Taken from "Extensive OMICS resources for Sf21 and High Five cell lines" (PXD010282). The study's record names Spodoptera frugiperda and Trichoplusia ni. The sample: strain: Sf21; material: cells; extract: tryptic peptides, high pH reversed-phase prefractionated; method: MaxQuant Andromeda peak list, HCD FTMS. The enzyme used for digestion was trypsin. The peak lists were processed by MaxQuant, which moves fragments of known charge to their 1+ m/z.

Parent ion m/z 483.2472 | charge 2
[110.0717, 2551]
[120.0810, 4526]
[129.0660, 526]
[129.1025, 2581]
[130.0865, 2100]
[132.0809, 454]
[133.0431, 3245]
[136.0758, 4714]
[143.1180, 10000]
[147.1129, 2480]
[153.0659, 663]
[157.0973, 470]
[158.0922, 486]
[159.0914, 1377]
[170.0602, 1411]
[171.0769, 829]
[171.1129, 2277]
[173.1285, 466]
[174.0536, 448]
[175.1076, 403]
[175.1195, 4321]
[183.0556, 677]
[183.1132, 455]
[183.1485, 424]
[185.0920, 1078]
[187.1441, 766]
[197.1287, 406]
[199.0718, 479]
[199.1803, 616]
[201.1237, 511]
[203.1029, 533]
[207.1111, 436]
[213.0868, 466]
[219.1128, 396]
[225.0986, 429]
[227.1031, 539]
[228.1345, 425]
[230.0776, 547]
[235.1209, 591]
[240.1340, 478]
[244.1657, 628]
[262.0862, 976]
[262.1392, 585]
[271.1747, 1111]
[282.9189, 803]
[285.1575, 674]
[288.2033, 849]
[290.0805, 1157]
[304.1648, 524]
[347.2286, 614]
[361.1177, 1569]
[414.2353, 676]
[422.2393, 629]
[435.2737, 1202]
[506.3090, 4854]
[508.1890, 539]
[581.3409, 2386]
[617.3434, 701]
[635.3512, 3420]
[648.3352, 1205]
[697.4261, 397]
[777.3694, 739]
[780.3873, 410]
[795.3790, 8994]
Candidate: AVC[+57.0215]EAFIR (prob. 0.99)
PTMs: carbamidomethylation on C3
Formula: C42H68N12O12S
Monoisotopic mass: 964.4800 Da
Explained intensity: 56%
Bond coverage: 6 of 7
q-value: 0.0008
Order taken from the database: A1-V2
Explained peaks:
120.08 immonium F
133.04 immonium C(cam)
143.12 a2
158.09 y1-NH3
171.11 b2
175.12 y1
219.11 int. AF
262.09 int. C[+57.0215]E-CO
271.17 y2-NH3
288.20 y2
290.08 int. C[+57.0215]E
361.12 int. C[+57.0215]EA
435.27 y3
506.31 y4
508.19 int. C[+57.0215]EAF
617.34 y5-H2O
635.35 y5
777.37 y6-H2O
795.38 y6